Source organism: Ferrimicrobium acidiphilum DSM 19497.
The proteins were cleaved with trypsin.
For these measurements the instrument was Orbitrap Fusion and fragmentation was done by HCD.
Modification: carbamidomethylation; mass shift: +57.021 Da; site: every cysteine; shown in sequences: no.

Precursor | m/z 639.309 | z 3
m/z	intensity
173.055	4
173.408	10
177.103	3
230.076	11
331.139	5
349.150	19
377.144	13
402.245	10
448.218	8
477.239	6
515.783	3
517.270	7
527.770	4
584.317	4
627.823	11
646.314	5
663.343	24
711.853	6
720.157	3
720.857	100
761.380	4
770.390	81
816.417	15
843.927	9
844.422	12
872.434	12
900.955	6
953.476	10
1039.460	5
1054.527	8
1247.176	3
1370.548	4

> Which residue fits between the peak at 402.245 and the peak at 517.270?
That is a gap of 115.025, so it matches asparagine (N) with deamidation (residue mass 115.027).

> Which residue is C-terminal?
Arginine, i.e. R.

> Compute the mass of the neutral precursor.
Taking the proton mass 1.00728 off the m/z and then multiplying by 3 gives 1914.905 Da.

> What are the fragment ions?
{"402.245": "y4", "517.270": "y5", "646.314": "y6", "816.417": "y8", "953.476": "y9", "477.239": "y9(2+)", "1054.527": "y10", "527.770": "y10(2+)", "627.823": "y12(2+)", "663.343": "y13(2+)", "720.857": "y14(2+)", "770.390": "y15(2+)", "843.927": "y16(2+)", "872.434": "y17(2+)", "173.055": "b2", "230.076": "b3", "377.144": "b4", "711.853": "y14-H2O(2+)", "761.380": "y15-H2O(2+)", "349.150": "a4", "844.422": "y16(2+) 13C"}

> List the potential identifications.
N[Deamidated]GGFVDASLTHGLEN[Deamidated]GLGR
Confidence: confident, 98%

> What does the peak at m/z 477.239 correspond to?
Ion: y9(2+). m/z: 477.239. Corresponds to the last 9 residues (HGLENGLGR), charge 2+.

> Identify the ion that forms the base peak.
m/z 720.857: y14(2+), the last 14 residues (DASLTHGLENGLGR), charge 2+.

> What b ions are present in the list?
b2, b3 and b4.

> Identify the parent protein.
Gamma-glutamylputrescine oxidoreductase (puuB2, A0A0D8FXG9), residues 82 to 100.